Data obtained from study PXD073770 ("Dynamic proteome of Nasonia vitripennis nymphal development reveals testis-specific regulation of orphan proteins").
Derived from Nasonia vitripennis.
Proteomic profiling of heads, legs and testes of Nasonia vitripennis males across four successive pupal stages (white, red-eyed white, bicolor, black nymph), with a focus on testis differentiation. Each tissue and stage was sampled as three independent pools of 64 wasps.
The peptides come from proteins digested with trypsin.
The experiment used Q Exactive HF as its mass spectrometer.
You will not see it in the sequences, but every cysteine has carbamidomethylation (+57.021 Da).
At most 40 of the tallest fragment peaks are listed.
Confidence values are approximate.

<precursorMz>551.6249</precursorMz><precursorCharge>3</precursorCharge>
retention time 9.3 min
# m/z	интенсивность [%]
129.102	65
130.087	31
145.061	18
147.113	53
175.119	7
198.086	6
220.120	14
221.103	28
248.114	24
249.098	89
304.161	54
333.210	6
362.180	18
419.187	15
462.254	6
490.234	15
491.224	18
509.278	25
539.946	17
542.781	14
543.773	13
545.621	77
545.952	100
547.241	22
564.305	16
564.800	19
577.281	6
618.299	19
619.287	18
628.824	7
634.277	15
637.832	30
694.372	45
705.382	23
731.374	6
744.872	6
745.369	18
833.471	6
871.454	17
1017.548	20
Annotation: y1 147.113, y3 333.210, y4 462.254, y5 577.281, y6 705.382, y7 833.471, y9 1017.548, y9++ 509.278, y11++ 637.832, y12++ 694.372, y1-H2O 129.102, y1-NH3 130.087, y10-H2O++ 564.305, y10-NH3++ 564.800, y11-H2O++ 628.824, b2-H2O 248.114, b2-NH3 249.098, b3-NH3 362.180, b4-H2O 490.234, b4-NH3 491.224, b5-H2O 618.299, b5-NH3 619.287, b13-H2O++ 744.872, b13-NH3++ 745.369, p-H2O+++ 545.621, p-NH3+++ 545.952
Plausible peptides:
#1 QHIEQPSKKDESVK (confidence 99%)
Modified residues: none
Calculated mass: 1651.8529 Da
Precursor error: -0.0 ppm
Matched intensity: 76%
Cleavages seen: 9 of 13
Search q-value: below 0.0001
Precursor neutral mass: 1651.853 Da